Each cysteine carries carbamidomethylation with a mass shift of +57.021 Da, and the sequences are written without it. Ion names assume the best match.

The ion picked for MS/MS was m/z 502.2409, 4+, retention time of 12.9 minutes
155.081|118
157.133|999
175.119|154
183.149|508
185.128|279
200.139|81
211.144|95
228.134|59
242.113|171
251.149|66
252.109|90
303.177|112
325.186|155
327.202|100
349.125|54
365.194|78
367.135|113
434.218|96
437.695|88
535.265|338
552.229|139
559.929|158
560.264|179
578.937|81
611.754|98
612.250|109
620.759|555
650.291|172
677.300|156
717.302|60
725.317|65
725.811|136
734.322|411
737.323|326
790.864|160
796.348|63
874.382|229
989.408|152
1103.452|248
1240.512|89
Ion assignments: y1 +R at 175.119, y3 +GA at 303.177, y4 +M at 434.218, y5 +T at 535.265, y6 +D at 650.291, y7 +S at 737.323, y8 +H at 874.382, y8²⁺ at 437.695, y9 +D at 989.408, y10 +N at 1103.452, y10²⁺ at 552.229, y11 +H at 1240.512, y11²⁺ at 620.759, y12²⁺ +I at 677.300, y13²⁺ +N at 734.322, y14²⁺ +I at 790.864, y15³⁺ +P at 559.929, y16³⁺ +G at 578.937, b2 +AL at 185.128, y11-H2O²⁺ at 611.754, y11-NH3²⁺ at 612.250, y13-H2O²⁺ at 725.317, y13-NH3²⁺ at 725.811, a2 at 157.133, internal GP at 155.081, internal PI-CO at 183.149, internal IN-CO at 200.139, internal PI at 211.144, internal IN at 228.134, internal SGP at 242.113, internal IH at 251.149, internal HN at 252.109, internal PIN at 325.186, internal NIH at 365.194, internal HND at 367.135, y15³⁺+i at 560.264
Top hit: ALSGPINIHNDHSDTMGAR
Confidence in the match: secure, 99%
Calculated monoisotopic mass: 2004.9436 Da
Matched intensity: 96%
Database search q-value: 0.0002
Taxon: Acetivibrio thermocellus
Measured neutral mass: 2004.934 Da
Residues whose order the peaks leave open: A1-L2, G17-A18

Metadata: Proteins were proteolysed with trypsin. Instrument used: Q Exactive. Fragmentation used: HCD.